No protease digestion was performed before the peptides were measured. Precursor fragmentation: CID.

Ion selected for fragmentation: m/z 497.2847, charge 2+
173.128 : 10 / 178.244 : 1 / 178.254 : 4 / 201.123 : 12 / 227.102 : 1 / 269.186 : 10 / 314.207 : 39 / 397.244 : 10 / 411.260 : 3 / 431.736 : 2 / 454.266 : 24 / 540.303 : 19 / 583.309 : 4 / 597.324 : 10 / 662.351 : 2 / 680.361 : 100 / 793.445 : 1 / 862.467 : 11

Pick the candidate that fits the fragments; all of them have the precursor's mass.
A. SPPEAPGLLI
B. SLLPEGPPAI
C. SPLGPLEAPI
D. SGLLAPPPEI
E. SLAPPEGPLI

Select B (SLLPEGPPAI). b and y ions matched: 1 for A, 11 for B, 1 for C, 1 for D and 3 for E.

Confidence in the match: 99%
Peak identities: a2 (173.128); b2 (201.123); int. PE (227.102); b3 (314.207); y4 (397.244); b4 (411.260); y5 (454.266); b5 (540.303); y6 (583.309); b6 (597.324); y7-H2O (662.351); y7 (680.361); y8 (793.445); b9 (862.467)